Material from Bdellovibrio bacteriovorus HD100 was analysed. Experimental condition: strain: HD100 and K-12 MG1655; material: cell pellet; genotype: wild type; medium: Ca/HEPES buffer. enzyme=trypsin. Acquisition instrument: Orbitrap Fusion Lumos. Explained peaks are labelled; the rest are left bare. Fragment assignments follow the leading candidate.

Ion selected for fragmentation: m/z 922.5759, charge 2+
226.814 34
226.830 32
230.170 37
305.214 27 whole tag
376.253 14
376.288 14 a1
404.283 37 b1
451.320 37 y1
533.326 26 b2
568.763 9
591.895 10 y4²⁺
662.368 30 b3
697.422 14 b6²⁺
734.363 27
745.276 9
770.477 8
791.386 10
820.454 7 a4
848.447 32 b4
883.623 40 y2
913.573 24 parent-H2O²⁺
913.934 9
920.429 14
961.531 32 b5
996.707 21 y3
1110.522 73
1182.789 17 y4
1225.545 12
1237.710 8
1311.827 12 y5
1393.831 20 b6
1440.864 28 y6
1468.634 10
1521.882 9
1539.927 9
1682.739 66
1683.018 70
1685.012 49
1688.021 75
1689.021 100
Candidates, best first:
#1 [TMTpro]-VEEWIK[TMTpro]K[TMTpro]	0.99
Modifications: a TMTpro tag on the N-terminus, a TMTpro tag on K6 and a TMTpro tag on K7; Explained intensity: 39%; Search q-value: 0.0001; Organism: Bdellovibrio bacteriovorus; Neutral mass: 1843.137 Da